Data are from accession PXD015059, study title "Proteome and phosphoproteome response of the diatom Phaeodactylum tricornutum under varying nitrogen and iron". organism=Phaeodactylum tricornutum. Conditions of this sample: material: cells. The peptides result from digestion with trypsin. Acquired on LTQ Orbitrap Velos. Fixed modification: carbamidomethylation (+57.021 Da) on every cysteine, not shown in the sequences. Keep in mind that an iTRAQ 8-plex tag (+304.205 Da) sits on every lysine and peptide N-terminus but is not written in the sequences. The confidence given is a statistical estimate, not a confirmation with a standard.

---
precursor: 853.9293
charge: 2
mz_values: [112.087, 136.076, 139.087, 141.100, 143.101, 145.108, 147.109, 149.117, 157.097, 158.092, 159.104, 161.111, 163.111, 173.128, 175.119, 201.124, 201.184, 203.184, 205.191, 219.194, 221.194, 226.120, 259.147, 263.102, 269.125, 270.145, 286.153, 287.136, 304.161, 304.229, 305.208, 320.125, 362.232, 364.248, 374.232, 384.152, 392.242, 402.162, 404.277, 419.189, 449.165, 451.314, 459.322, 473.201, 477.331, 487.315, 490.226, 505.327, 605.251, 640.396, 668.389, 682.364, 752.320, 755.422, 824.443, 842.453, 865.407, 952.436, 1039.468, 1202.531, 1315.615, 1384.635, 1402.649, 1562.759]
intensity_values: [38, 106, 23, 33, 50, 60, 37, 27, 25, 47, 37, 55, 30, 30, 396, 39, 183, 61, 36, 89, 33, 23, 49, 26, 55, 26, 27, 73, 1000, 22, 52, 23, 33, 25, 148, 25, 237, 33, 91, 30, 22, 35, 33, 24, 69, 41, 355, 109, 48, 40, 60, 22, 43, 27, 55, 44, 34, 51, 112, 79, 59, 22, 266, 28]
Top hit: SLYSSLFDADER 0.99
Elemental formula: C68[13C]7H115N18[15N]O26
Error: -1.5 ppm
Intensity explained: 66%
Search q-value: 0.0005
Protein match: Clp R domain-containing protein (PHATRDRAFT_51134, B7G704)
Position in protein: 626-637
Residues the ladder does not order: none
Explained peaks: [(112.087, "immonium R-17"), (136.076, "immonium Y"), (158.092, "y1-17"), (173.128, "int(SL-28)"), (175.119, "y1"), (201.124, "int(SL)"), (263.102, "int(FD)"), (286.153, "y2-18"), (287.136, "y2-17"), (304.161, "y2"), (364.248, "a1"), (392.242, "b1"), (402.162, "y3-17"), (419.189, "y3"), (449.165, "int(FDAD)"), (473.201, "y4-17"), (477.331, "a2"), (487.315, "b2-18"), (490.226, "y4"), (505.327, "b2"), (605.251, "y5"), (640.396, "a3"), (668.389, "b3"), (752.320, "y6"), (755.422, "b4"), (824.443, "b5-18"), (842.453, "b5"), (865.407, "y7"), (952.436, "y8"), (1039.468, "y9"), (1202.531, "y10"), (1315.615, "y11")]